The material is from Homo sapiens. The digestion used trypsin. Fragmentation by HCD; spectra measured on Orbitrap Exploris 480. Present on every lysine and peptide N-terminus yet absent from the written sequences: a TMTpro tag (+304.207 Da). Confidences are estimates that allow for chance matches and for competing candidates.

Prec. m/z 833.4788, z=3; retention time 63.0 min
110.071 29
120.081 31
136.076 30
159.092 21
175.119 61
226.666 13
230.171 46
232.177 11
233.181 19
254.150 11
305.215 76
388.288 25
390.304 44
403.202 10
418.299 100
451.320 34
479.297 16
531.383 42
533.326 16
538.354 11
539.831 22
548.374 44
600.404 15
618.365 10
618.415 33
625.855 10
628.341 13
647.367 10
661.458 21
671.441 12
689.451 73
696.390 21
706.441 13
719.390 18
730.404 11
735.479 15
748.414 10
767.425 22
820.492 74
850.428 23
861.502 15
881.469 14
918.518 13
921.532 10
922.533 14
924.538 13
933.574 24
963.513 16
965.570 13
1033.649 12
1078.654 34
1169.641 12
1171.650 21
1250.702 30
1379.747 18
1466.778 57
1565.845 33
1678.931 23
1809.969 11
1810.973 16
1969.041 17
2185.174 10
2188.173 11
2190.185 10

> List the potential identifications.
LLSAMLVSEGDLTEQKR
Posterior probability: 99%
Other contenders: n/a

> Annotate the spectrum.
175.119: y1; 305.215: whole tag; 390.304: a1; 403.202: internal LSAM; 418.299: b1; 531.383: b2; 539.831: y6^2; 600.404: b3-18; 618.415: b3; 625.855: y8^2; 661.458: a4; 671.441: b4-18; 689.451: b4; 735.479: y3; 820.492: b5; 933.574: b6; 965.570: y5; 1078.654: y6; 1250.702: y8; 1379.747: y9; 1466.778: y10; 1565.845: y11; 1678.931: y12; 1809.969: y13; 1810.973: y13 iso1

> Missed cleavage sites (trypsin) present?
1 missed: after K16.